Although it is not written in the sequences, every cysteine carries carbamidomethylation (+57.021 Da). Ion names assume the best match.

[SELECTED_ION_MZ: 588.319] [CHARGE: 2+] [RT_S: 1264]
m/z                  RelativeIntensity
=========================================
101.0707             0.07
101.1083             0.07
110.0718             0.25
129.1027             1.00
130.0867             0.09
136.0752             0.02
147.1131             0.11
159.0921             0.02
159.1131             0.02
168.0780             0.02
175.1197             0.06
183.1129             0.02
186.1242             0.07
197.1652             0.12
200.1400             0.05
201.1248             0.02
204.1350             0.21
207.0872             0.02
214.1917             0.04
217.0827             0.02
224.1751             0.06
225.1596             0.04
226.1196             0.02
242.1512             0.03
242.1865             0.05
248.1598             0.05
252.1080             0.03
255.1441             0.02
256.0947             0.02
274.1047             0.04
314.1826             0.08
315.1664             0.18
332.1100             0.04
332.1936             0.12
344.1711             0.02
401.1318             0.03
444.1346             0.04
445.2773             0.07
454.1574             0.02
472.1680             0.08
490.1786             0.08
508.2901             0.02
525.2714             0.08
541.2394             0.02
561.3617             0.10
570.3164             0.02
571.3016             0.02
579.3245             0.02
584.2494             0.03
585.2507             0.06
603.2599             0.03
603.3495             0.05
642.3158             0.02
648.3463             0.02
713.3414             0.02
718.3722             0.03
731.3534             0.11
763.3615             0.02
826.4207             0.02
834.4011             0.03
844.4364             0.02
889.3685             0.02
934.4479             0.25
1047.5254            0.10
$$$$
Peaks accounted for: 147.1131 is y1 +K; 204.1350 is y2 +G; 332.1936 is y3 +Q; 445.2773 is y4 +L; 603.3495 is y6 +SA; 718.3722 is y7 +D; 934.4479 is y9 +SE; 1047.5254 is y10 +L; 242.1865 is b2 +KL; 731.3534 is b7; 844.4364 is b8 +L; 129.1027 is y1-H2O; 130.0867 is y1-NH3; 186.1242 is y2-H2O; 314.1826 is y3-H2O; 315.1664 is y3-NH3; 224.1751 is b2-H2O; 225.1596 is b2-NH3; 642.3158 is b6-H2O; 713.3414 is b7-H2O; 826.4207 is b8-H2O; 101.1083 is a1; 214.1917 is a2; 256.0947 is DSA-H2O internal; 274.1047 is DSA internal; 332.1100 is SED internal; 101.0707 is imm(Q)
Putative IDs: {"KLSEDSALQGK": "50%", "KLSEDSAIQGK": "50%"}
I/L variants: identical fragment masses.
Neutral mass: 1174.623 Da

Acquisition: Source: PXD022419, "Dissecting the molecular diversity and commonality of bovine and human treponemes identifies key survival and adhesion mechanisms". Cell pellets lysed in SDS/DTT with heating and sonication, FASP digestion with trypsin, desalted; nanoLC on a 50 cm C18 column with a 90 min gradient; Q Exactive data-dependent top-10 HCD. Proteolytic enzyme: trypsin. The mass spectrometer was Q Exactive.